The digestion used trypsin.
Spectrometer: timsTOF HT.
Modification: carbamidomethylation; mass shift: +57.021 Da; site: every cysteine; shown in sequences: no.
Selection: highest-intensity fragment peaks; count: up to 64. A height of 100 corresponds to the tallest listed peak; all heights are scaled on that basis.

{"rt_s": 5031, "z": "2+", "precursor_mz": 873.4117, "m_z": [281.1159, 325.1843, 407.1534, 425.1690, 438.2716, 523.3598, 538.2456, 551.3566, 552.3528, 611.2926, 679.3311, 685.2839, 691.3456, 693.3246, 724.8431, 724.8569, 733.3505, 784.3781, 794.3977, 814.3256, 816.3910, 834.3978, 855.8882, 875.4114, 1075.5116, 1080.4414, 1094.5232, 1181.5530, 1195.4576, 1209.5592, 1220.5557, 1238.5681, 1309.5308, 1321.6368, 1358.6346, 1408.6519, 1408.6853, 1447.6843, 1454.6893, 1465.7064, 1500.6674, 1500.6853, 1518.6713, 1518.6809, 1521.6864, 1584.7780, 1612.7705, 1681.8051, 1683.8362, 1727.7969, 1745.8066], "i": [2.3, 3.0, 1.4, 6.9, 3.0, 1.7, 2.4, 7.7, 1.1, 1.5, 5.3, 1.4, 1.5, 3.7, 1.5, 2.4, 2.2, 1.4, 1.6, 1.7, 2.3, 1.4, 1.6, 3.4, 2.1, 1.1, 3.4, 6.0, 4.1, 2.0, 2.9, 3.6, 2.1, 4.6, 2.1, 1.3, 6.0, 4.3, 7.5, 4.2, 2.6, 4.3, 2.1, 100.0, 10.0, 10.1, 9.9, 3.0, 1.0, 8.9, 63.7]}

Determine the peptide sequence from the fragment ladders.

The precursor at m/z 873.4117, charge 2+, has a neutral mass of 1744.809 Da.

Take water plus a proton (19.018) as the start and read the y series from the C-terminus:
y2 281.1159: +262.0981 = a mass that would fit D + F, or M + M
y4 425.1690: +144.0531 = a mass that would fit G + S
y5 538.2456: +113.0766 = L/I
y6 685.2839: +147.0383 = M(+15.99)
y7 814.3256: +129.0417 = E
y9 1080.4414: +266.1158 = a mass that would fit E + H
y10 1195.4576: +115.0162 = D
y(n) 1518.6809: +323.2233 = a gap (residues unknown)
Spacing between the final y ion and MH+: 227.14 = a mass that would fit A + R, or L/I + N, or Q + V

b-ion ladder, read starting at the N-terminus, from a single proton (1.007):
b(n) 325.1843: +324.1770 = a gap (residues unknown)
b(n) 438.2716: +113.0873 = L/I
b(n) 551.3566: +113.0850 = L/I
b(n) 1321.6368: +770.2802 = a gap (residues unknown)
b(n) 1408.6853: +87.0485 = S
b(n) 1465.7064: +57.0211 = G
b(n) 1612.7705: +147.0641 = F
Last b ion to MH+ minus water: 115.04 = D

The complement of y 1518.6809 lies 97.04 from b 325.1843: P

So far the sequence reads (227.14 Da)PLLD(266.1158 Da)EM[+15.9949]LSGFD, with masses in place of the unread parts. L = Leu or Ile.

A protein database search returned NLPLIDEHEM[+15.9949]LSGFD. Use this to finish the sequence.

227.14: NL, 227.127 by calculation
266.1158: EH, 266.102 by calculation
Calculated mass 1744.798 Da; observed 1744.809 Da.

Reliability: 0.98
Matched peaks:
281.12 y2
325.18 b3
407.15 y4-H2O
425.17 y4
438.27 b4
523.36 a5
538.25 y5
551.36 b5
685.28 y6
724.84 b13-NH3++
733.35 b13++
814.33 y7
816.39 y14++
1080.44 y9
1195.46 y10
1321.64 b11
1408.69 b12
1447.68 b13-H2O
1454.69 y13-CH4SO
1465.71 b13
1500.67 y13-H2O
1518.68 y13
1584.78 a14
1612.77 b14
1745.81 prec